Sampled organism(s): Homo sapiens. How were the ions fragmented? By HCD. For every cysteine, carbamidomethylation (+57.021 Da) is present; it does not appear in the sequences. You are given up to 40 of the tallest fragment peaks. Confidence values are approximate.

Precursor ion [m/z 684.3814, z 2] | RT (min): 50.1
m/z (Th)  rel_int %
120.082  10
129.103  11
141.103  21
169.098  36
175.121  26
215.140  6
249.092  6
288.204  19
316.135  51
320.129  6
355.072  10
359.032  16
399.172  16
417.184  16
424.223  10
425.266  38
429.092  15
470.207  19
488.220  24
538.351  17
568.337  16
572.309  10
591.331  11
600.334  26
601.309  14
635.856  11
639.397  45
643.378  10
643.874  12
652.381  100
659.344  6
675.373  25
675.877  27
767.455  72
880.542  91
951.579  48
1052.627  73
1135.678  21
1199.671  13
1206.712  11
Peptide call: PAM(ox)TALQTLHLR
Confidence in the match: 99%
Calculated mass: 1366.7391 Da; Source protein: Protein flightless-1 homolog (FLII, Q13045); Residues: 195-206; Species: Homo sapiens; Measured neutral mass: 1366.748 Da
What each peak is:
a2: 141.103
b2: 169.098
y1: 175.121
internal TL: 215.140
internal M(ox)T: 249.092
y2: 288.204
b3: 316.135
internal AM(ox)T: 320.129
b4-H2O: 399.172
b4: 417.184
b5-CH4SO: 424.223
y3: 425.266
b5-H2O: 470.207
b5: 488.220
y4: 538.351
y10-CH4SO²⁺: 568.337
y10-H2O²⁺: 591.331
y10²⁺: 600.334
b6: 601.309
y11²⁺: 635.856
y5: 639.397
parent-CH4SO²⁺: 652.381
parent-H2O²⁺: 675.373
parent-NH3²⁺: 675.877
y6: 767.455
y7: 880.542
y8: 951.579
y9: 1052.627
y10: 1199.671
y11-CH4SO: 1206.712